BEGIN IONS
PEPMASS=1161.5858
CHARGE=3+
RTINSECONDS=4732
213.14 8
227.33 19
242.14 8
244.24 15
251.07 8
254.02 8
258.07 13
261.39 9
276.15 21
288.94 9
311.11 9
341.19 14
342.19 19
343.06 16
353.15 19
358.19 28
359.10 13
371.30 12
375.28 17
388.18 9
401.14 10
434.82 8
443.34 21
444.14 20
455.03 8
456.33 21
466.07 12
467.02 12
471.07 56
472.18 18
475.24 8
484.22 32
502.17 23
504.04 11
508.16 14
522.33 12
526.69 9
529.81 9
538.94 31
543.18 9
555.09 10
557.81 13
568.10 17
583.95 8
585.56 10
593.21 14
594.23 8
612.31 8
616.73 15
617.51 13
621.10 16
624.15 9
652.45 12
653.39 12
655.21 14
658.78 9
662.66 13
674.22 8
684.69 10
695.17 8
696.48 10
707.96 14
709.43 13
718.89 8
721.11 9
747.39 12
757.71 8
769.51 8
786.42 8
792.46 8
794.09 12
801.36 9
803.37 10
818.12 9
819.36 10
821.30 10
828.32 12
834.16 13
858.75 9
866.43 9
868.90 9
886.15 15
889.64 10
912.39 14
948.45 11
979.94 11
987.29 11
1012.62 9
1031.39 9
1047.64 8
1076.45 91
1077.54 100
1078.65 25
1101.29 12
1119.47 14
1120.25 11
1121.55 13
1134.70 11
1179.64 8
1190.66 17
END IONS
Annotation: 276.15 y2, 375.28 y3, 522.33 y4, 593.21 y5, 821.30 y7, 1076.45 y10, 538.94 y10++, 371.30 b4, 484.22 b5, 1047.64 b9, 353.15 b4-H2O, 258.07 b3 or y2-H2O
Possible sequences:
- VASLIETWFNAEAADGFIVGSDIPGTLDAFVEK (fairly confident, 90%)
PTMs: none; Molecular formula: C160H240N36O51; Calculated mass: 3481.7293 Da; Precursor error: +1.8 ppm; Matched intensity: 19%; Bonds covered: 9 of 32; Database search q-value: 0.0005; Protein match: N-acetyl-S-alkylcysteine sulfoxide monooxygenase (cmoJ, O34974); Protein positions: 370-402; Observed mass: 3481.736 Da

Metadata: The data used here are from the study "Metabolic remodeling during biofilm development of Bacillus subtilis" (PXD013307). Sample: Bacillus subtilis subsp. subtilis NCIB 3610 = ATCC 6051 = DSM 10. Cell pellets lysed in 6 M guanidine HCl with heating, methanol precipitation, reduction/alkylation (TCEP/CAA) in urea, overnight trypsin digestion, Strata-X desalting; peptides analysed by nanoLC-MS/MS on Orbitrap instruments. Peptides were generated by digestion with trypsin. Peptide fragmentation: HCD. Low-resolution MS/MS; allow 0.5 m/z on fragment masses.